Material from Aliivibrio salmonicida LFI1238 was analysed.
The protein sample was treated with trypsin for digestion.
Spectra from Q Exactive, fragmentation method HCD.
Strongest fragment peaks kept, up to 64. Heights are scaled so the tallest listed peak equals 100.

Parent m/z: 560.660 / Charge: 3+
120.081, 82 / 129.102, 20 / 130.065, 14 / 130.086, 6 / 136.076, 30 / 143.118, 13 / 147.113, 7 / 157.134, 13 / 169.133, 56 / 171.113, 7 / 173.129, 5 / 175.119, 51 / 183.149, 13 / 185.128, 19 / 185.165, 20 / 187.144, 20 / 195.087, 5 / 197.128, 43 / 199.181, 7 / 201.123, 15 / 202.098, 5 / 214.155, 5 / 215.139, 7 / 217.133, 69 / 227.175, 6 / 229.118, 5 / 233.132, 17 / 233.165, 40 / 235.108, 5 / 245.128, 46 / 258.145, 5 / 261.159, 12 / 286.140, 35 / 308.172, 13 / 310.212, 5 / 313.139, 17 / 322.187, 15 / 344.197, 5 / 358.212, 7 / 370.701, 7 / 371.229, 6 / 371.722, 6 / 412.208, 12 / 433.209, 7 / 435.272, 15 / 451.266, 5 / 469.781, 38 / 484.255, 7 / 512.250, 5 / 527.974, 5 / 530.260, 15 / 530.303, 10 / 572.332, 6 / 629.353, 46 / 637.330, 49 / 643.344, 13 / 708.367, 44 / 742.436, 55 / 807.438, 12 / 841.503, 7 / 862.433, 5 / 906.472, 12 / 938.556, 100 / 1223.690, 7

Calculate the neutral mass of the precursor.
Evaluating 3 × (m/z − 1.00728) gives 1678.958 Da.

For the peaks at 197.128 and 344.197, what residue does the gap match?
A difference of 147.069 is observed; it matches phenylalanine (F), residue mass 147.068.

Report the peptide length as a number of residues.
The peptide is 15 residues long.

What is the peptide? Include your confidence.
VPFLGDIPVLGHLFR (0.99)

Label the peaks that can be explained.
y1+ at 175.12, y2+ at 322.19, y3+ at 435.27, y4+ at 572.33, y5+ at 629.35, y6+ at 742.44, y6++ at 371.72, y7+ at 841.50, y8+ at 938.56, y8++ at 469.78, y11+ at 1223.69, b2+ at 197.13, b3+ at 344.20, a2+ at 169.13, internal-LG-CO at 143.12, internal-LG at 171.11, internal-GH at 195.09, internal-DI-CO at 201.12, internal-PF-CO at 217.13, internal-DI at 229.12, internal-FL-CO at 233.17, internal-PF at 245.13, internal-FL at 261.16, internal-LGD at 286.14, internal-LGH at 308.17, internal-IPV at 310.21, internal-PFL at 358.21, internal-FLGD at 433.21, internal-PFLGD at 530.26, internal-PFLGDI at 643.34, F immonium at 120.08